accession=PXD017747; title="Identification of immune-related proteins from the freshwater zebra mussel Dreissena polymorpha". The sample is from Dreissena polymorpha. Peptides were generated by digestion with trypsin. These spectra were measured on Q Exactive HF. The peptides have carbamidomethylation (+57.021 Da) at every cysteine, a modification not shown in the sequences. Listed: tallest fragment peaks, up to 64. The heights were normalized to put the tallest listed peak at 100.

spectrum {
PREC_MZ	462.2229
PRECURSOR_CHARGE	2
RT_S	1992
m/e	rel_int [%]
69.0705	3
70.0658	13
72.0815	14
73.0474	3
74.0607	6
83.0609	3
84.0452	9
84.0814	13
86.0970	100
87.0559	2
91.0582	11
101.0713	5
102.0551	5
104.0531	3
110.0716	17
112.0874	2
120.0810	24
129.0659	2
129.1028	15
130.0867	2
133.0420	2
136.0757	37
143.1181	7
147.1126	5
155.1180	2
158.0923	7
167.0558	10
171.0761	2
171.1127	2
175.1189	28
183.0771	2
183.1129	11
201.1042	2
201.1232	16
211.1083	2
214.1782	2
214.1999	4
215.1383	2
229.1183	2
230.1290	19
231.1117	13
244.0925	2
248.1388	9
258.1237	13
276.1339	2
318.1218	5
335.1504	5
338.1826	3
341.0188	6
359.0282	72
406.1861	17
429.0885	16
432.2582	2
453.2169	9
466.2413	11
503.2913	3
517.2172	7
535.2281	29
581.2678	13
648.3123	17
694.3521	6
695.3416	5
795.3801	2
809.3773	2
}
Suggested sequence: QFIEACR, almost certain, 99%
Mods: only the fixed ones | Molecular formula: C39H62N12O12S | Precursor mass error: -2.0 ppm | Matched intensity: 44% | Backbone bonds with an ion: 6 of 6 | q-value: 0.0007 | Protein match: Hsp70-interacting protein N-terminal domain-containing protein (DPMN_115485, A0A9D4QTE1) | Protein positions: 14-20 | Measured neutral mass: 922.431 Da | Residues the ladder does not order: none
Fragment ions: [(84.0452, "imm. E-H2O"), (86.0970, "imm. L/I"), (101.0713, "a1"), (102.0551, "imm. E"), (112.0874, "imm. R-NH3"), (120.0810, "imm. F"), (133.0420, "imm. C(cam)"), (158.0923, "y1-NH3"), (175.1189, "y1"), (248.1388, "a2"), (258.1237, "b2-H2O"), (276.1339, "b2"), (318.1218, "y2-NH3"), (335.1504, "y2"), (406.1861, "y3"), (453.2169, "prec-H2O++"), (517.2172, "y4-H2O"), (535.2281, "y4"), (648.3123, "y5"), (795.3801, "y6")]